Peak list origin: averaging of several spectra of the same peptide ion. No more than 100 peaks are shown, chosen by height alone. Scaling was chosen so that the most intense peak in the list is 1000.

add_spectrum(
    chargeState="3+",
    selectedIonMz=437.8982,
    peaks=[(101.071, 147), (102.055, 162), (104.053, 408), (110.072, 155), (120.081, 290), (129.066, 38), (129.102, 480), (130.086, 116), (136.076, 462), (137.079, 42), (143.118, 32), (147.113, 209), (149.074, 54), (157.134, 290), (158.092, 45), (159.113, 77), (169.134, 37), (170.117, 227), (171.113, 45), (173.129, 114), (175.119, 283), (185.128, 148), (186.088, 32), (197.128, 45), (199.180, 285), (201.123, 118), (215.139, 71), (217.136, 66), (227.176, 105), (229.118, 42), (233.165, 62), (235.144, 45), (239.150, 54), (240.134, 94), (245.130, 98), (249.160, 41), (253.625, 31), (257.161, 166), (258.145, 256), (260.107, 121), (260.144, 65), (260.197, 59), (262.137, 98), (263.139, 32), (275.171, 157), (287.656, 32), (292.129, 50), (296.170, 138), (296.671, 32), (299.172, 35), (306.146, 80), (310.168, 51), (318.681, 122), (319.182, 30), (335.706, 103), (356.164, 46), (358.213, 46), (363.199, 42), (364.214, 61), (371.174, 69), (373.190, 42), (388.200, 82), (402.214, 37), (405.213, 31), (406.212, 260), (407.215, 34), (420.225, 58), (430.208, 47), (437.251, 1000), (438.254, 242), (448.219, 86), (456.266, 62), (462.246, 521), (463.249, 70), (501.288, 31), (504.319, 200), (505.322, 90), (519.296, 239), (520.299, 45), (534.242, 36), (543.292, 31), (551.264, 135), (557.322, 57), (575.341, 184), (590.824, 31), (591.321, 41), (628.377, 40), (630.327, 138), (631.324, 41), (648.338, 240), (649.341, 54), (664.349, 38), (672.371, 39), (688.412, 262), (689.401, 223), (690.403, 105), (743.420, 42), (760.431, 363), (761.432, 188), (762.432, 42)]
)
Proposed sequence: MKQYLELMQK
Certainty: almost certain
Theoretical neutral mass: 1310.6727 Da
Share of listed intensity explained: 35%
Residues whose order the peaks leave open: none
What each peak is:
y1 147.113
y2 275.171
y3 406.212
y4 519.296
y5 648.338
y9^2 590.824
b2 260.144
b3 388.200
b4 551.264
b5 664.349
y1-H2O 129.102
y1-NH3 130.086
y2-H2O 257.161
y2-NH3 258.145
y4-H2O 501.288
y5-H2O 630.327
b3-NH3 371.174
b4-NH3 534.242
int LMQ 373.190
int QYL 405.213
int KQY 420.225
immonium Q 101.071
immonium E 102.055
immonium M 104.053
immonium Y 136.076
immonium Y M+1 137.079
y3 M+1 407.215
y4 M+1 520.299
y9^2 M+1 591.321
y5-H2O M+1 631.324
y5 M+1 649.341

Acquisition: The sample material stems from Escherichia coli. Fragmentation method: HCD.